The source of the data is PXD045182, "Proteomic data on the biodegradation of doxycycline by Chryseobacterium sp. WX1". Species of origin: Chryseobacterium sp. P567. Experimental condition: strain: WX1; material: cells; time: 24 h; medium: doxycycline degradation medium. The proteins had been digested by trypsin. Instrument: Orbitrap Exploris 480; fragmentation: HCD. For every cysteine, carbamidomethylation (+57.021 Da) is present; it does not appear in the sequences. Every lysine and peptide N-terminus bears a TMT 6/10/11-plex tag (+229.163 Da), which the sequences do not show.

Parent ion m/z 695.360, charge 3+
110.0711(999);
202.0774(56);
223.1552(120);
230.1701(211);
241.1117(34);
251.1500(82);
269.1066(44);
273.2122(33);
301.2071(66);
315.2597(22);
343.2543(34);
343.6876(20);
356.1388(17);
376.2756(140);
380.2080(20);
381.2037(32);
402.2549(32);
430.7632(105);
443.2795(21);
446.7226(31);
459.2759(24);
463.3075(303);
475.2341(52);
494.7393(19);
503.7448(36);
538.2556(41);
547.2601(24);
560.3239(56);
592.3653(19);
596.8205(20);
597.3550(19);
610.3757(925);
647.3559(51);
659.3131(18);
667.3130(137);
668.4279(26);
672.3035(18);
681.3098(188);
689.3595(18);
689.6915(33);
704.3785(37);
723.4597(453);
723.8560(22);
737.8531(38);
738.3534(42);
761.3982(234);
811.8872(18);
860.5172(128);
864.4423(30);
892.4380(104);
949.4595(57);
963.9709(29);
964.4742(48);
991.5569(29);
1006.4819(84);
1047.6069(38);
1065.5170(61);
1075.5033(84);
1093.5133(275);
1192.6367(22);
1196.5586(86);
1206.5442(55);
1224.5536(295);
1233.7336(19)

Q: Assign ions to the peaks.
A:
| m/z | ion |
|---|---|
| 376.2756 | y1 |
| 463.3075 | y2 |
| 610.3757 | y3 |
| 723.4597 | y4 |
| 860.5172 | y5 |
| 430.7632 | y5 2+ |
| 991.5569 | y6 |
| 1192.6367 | y9 |
| 596.8205 | y9 2+ |
| 301.2071 | b1 |
| 402.2549 | b2 |
| 459.2759 | b3 |
| 560.3239 | b4 |
| 647.3559 | b5 |
| 704.3785 | b6 |
| 761.3982 | b7 |
| 892.4380 | b8 |
| 949.4595 | b9 |
| 1006.4819 | b10 |
| 1093.5133 | b11 |
| 1224.5536 | b12 |
| 681.3098 | b13 2+ |
| 737.8531 | b14 2+ |
| 223.1552 | y2-H2O 2+ |
| 592.3653 | y3-H2O |
| 1075.5033 | b11-H2O |
| 1206.5442 | b12-H2O |
| 672.3035 | b13-H2O 2+ |
| 273.2122 | a1 |
| 864.4423 | a8 |
| 1065.5170 | a11 |
| 1196.5586 | a12 |
| 689.3595 | p-H2O 3+ |
| 689.6915 | p-NH3 3+ |
| 241.1117 | int. MH-CO |
| 251.1500 | int. HI |
| 269.1066 | int. MH |
| 356.1388 | int. SMH |
| 110.0711 | imm(H) |
| 230.1701 | cleaved tag |
| 738.3534 | b14 2+ 13C |

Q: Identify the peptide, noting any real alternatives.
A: ATGTSGGMGGSMHIFSK (99%)

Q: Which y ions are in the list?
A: y1, y2, y3, y4, y5, y6 and y9.

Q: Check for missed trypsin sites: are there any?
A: No site was missed.